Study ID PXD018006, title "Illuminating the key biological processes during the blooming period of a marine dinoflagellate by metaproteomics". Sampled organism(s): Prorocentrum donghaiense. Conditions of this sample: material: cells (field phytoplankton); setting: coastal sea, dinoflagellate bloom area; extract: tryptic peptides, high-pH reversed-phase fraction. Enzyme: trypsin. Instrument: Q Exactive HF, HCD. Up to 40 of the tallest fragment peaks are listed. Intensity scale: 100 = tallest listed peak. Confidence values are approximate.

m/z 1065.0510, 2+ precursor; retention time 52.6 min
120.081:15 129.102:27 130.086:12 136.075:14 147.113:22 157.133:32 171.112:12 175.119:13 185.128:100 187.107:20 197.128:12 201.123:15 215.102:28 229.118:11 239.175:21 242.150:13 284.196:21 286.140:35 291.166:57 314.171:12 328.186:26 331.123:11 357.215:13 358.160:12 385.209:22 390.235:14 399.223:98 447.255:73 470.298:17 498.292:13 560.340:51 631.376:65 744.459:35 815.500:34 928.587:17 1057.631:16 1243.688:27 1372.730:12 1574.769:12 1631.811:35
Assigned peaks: none made
Top hit: no reliable match
Measured neutral mass: 2128.087 Da